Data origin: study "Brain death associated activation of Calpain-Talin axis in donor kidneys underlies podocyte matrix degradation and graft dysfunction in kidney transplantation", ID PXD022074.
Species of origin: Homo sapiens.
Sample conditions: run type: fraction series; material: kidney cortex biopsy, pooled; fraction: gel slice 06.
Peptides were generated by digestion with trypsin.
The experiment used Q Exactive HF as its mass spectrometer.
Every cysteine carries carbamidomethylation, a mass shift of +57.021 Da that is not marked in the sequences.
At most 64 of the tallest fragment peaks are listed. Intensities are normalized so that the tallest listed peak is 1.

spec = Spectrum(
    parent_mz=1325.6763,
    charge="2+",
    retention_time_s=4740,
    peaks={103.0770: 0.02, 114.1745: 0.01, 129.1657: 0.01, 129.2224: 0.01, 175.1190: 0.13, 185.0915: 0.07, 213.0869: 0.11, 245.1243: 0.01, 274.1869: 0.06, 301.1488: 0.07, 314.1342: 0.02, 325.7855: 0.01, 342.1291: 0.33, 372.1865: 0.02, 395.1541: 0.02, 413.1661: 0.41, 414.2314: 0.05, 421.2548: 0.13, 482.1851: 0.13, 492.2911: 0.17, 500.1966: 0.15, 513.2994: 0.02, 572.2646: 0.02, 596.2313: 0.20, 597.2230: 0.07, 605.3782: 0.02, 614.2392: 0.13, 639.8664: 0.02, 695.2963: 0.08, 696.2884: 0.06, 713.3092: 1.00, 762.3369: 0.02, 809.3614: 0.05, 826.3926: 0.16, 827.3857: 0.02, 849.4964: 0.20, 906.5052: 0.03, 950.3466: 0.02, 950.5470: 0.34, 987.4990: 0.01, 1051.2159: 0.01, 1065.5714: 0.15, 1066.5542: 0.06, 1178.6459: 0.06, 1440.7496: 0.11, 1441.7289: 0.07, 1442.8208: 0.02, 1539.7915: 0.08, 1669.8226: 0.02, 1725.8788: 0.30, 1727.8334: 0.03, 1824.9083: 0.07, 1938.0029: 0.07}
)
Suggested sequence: [+26.0157]-DAEASNVLVGEVDFLDTPFIAFVR - strong, 90%
PTMs: an acetaldehyde adduct on the N-terminus | Calculated monoisotopic mass: 2649.3326 Da | Precursor error: +2.0 ppm | Share of listed intensity explained: 87% | Bond coverage: 18 of 23 | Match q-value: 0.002 | Source protein: Electrogenic sodium bicarbonate cotransporter 1 (SLC4A4, Q9Y6R1) | Protein positions: 281-304 | Observed mass: 2649.338 Da
Assigned peaks:
  175.1190 y1
  185.0915 a2
  213.0869 b2
  274.1869 y2
  301.1488 int. SNV
  314.1342 a3
  342.1291 b3
  372.1865 int. ASNV
  395.1541 b4-H2O
  413.1661 b4
  414.2314 int. SNVL
  421.2548 y3
  482.1851 b5-H2O
  492.2911 y4
  500.1966 b5
  596.2313 b6-H2O
  605.3782 y5
  614.2392 b6
  695.2963 b7-H2O
  696.2884 b7-NH3
  713.3092 b7
  809.3614 b8-NH3
  826.3926 b8
  849.4964 y7
  950.5470 y8
  1065.5714 y9
  1178.6459 y10
  1440.7496 y12
  1725.8788 y15